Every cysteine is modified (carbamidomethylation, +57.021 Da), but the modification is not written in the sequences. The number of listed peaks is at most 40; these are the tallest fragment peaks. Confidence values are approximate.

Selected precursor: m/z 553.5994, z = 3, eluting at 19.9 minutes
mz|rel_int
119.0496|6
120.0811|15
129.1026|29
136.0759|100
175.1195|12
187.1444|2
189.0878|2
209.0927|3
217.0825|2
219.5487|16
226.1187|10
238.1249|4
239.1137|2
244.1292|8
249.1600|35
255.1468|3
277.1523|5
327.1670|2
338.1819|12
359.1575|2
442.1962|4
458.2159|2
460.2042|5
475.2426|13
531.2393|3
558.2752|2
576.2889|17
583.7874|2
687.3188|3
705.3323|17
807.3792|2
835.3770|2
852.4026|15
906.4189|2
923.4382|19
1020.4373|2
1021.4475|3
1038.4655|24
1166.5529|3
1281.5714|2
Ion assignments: 120.0811 = imm F, 136.0759 = imm Y, 175.1195 = y1, 189.0878 = internal-TD-CO, 217.0825 = internal-TD, 238.1249 = y3++, 239.1137 = internal-TH, 244.1292 = internal-DK, 249.1600 = a2, 277.1523 = b2, 338.1819 = y2, 359.1575 = internal-DKD, 458.2159 = y3-NH3, 460.2042 = internal-TDKD, 475.2426 = y3, 558.2752 = y4-H2O, 576.2889 = y4, 583.7874 = y9++, 687.3188 = y5-H2O, 705.3323 = y5, 807.3792 = b7, 835.3770 = y6-NH3, 852.4026 = y6, 906.4189 = y7-NH3, 923.4382 = y7, 1021.4475 = y8-NH3, 1038.4655 = y8, 1166.5529 = y9, 1281.5714 = y10
Peptide call: YLTDKDAFETHYR, almost certain, 99%
Mods: none
Explained intensity: 80%
Bonds covered: 11 of 12

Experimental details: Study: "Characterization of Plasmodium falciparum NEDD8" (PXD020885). The sample is from Saccharomyces cerevisiae. Conditions of this sample: strain: BY4741; material: anti-HA immunoprecipitate of cell lysate; genotype: rub1 deletion expressing HA-tagged P. falciparum NEDD8; treatment: anti-HA immunoprecipitation; medium: YPD; extract: in-gel tryptic digest. Proteins were digested with trypsin. Spectra were recorded on Q Exactive HF using HCD fragmentation.